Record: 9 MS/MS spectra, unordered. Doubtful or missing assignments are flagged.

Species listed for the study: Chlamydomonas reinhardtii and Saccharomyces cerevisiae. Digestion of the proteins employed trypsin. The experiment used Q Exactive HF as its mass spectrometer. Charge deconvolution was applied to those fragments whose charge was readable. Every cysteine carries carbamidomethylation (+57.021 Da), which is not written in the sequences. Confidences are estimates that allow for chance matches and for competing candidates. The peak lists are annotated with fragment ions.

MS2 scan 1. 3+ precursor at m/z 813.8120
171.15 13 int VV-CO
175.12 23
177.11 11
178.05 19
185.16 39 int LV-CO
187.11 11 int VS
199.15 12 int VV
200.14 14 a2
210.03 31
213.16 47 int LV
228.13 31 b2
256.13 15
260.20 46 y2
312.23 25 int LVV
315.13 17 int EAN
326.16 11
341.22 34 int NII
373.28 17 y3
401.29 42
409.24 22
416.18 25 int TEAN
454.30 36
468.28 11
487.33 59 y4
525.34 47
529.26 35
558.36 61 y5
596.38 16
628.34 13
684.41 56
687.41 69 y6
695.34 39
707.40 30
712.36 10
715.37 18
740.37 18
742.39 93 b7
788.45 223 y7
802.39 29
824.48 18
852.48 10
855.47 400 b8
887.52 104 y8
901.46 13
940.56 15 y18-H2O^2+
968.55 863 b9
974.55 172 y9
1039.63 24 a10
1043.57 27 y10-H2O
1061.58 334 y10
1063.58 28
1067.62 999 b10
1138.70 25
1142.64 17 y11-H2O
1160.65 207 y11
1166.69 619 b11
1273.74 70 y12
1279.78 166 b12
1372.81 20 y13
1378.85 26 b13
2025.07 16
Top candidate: (+43.01)-ALTRGEALLVVLVSSVTEANIIK (likely)
Observed mass: 2438.414 Da

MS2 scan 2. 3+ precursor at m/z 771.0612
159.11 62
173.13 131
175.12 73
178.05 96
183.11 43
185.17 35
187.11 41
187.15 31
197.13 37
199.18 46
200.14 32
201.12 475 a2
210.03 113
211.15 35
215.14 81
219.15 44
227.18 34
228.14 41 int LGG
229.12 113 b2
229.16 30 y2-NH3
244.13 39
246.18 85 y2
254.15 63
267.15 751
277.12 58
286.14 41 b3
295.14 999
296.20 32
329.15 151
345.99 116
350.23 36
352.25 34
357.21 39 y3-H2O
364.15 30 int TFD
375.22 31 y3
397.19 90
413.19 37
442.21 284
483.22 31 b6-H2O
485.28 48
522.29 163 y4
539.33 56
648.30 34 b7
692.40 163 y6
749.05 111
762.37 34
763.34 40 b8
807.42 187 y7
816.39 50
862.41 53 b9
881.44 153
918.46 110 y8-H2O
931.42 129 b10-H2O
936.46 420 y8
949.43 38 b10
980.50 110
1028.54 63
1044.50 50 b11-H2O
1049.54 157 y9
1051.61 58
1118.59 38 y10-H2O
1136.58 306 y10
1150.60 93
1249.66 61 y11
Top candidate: DLGGGTFDVSLLSIEDGIFEVK (near certain)
PTMs: none; Calculated mass: 2310.1631 Da; Observed mass: 2310.162 Da

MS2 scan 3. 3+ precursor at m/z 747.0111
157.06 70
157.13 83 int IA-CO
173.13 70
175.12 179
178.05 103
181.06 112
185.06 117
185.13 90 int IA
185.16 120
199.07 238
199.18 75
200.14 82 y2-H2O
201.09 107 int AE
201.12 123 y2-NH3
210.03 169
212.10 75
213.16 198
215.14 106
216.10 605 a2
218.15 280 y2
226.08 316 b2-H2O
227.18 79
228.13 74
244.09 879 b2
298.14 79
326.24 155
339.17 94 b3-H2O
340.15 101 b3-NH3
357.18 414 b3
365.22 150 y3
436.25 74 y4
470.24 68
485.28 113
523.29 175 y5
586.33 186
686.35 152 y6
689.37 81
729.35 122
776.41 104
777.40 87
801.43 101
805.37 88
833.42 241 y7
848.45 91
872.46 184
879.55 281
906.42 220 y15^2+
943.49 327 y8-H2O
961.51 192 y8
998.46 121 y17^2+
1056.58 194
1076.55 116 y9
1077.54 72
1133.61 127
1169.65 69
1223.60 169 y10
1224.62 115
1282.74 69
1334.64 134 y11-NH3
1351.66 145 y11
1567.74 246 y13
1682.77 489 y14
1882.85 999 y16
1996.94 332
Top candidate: NEIAEDSEQFDKFYSAFAK (near certain)
PTMs: none; Calculated mass: 2238.0117 Da; Observed mass: 2238.011 Da

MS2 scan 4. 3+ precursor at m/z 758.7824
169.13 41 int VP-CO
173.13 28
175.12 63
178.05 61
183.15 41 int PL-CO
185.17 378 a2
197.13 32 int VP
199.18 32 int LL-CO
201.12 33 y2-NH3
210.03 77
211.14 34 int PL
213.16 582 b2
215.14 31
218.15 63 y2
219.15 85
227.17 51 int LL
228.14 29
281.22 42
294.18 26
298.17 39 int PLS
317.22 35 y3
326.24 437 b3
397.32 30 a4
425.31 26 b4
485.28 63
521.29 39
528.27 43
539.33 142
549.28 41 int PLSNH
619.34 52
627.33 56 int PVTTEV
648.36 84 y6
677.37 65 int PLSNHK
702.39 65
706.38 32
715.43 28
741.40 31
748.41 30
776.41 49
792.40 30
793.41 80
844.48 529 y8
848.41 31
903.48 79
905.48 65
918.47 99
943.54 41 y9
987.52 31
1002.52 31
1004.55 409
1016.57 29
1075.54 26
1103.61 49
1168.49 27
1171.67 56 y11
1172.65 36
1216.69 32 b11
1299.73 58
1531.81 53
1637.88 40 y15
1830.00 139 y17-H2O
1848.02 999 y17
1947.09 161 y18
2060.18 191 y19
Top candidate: VLLVPLSNHKDLVPVTTEVAK isolated at M+2 (near certain)
PTMs: none; Calculated mass: 2271.3202 Da; Observed mass: 2273.325 Da (M+2 peak)

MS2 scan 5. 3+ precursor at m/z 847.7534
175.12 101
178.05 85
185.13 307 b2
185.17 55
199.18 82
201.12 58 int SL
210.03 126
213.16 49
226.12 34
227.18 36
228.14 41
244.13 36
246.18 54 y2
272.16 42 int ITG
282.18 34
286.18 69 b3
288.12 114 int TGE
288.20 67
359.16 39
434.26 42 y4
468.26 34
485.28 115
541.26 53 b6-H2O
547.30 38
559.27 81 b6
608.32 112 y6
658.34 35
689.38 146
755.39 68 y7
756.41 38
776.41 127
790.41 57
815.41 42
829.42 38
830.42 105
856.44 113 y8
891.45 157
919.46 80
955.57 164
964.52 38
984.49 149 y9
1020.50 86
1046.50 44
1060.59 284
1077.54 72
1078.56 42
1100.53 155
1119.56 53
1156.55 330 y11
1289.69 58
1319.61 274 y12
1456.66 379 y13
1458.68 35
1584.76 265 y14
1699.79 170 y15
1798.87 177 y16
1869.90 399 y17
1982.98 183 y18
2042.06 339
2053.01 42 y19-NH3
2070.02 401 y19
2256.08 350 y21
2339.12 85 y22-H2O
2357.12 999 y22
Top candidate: AITGESLAVDKHYGDQTFSSSTVK (near certain)
PTMs: none; Calculated mass: 2540.2395 Da; Observed mass: 2540.238 Da

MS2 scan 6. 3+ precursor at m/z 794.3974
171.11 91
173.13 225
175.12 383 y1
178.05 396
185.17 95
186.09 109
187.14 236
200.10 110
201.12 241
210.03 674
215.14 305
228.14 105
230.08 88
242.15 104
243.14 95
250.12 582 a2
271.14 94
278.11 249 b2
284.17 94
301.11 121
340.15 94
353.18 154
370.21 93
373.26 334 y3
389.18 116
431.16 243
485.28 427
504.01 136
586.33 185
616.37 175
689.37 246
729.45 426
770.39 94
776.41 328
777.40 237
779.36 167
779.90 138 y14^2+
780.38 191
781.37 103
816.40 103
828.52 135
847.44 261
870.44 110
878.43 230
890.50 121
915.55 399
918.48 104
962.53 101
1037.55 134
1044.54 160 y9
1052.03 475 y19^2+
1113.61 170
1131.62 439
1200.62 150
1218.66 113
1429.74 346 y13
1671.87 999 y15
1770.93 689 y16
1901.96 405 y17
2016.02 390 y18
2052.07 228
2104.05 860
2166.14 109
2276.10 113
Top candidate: NYSNMVLELNASDDRGIDVVR isolated at M+1 (very likely)
PTMs: none; Calculated mass: 2379.1489 Da; Observed mass: 2380.170 Da (M+1 peak)

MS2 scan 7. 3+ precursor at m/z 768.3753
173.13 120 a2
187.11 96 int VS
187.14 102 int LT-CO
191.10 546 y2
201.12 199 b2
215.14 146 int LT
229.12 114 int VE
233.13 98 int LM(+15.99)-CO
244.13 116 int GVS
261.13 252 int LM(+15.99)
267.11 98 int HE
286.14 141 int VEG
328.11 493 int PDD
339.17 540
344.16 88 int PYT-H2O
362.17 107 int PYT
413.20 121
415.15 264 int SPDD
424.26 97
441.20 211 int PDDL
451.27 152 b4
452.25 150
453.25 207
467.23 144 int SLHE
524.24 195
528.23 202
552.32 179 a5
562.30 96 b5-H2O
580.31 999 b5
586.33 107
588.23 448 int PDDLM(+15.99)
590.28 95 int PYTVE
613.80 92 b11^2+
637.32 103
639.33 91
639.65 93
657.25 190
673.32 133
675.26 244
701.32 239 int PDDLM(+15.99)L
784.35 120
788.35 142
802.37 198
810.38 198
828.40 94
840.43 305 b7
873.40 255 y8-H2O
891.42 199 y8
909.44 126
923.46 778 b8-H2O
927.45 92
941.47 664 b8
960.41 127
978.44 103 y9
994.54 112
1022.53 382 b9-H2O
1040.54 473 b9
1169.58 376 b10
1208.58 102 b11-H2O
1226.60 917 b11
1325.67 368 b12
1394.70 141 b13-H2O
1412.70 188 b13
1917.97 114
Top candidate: LSLHEPYTVEGVSPDDLM(+15.99)LTA (very likely) / LSLHEPYTVEGVSP(+15.99)DDLMLTA (long shot)
PTMs: oxidation on M18; Calculated mass: 2302.1039 Da; Observed mass: 2302.104 Da

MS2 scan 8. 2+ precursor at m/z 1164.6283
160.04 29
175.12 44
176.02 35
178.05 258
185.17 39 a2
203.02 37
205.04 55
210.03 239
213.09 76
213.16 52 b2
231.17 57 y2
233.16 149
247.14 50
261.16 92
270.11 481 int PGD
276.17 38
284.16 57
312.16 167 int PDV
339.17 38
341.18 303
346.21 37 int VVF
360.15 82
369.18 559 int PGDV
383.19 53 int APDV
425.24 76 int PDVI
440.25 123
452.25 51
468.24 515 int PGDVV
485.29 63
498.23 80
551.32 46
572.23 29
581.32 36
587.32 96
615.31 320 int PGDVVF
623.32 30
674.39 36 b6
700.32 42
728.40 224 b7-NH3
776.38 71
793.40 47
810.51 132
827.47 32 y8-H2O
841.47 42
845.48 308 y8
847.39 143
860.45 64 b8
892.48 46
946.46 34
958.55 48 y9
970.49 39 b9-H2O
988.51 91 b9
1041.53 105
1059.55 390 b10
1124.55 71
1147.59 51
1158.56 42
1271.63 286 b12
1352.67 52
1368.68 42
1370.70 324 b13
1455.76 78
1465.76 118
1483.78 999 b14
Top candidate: IVFKGEADQAPDVIPGDVVFIV (very likely)
PTMs: none; Calculated mass: 2327.2413 Da; Observed mass: 2327.242 Da

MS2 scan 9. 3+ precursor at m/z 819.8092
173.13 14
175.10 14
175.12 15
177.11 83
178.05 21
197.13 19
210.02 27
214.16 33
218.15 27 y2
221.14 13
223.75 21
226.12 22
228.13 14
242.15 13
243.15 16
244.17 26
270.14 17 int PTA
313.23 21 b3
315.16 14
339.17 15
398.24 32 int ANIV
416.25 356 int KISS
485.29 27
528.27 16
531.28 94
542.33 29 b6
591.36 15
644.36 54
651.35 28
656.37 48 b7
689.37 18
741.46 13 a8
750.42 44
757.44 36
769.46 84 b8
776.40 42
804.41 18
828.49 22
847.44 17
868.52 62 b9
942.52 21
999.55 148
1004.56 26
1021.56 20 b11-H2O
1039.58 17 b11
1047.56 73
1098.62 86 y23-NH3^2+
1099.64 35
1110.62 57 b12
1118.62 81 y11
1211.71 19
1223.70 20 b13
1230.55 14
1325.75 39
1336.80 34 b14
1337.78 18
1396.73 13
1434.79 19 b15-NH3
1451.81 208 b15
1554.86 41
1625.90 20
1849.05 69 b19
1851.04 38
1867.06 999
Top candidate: KLATGANIVGNALIDPTAKISSTAK isolated at M+3 (near certain)
PTMs: none; Calculated mass: 2453.3853 Da; Observed mass: 2456.406 Da (M+3 peak)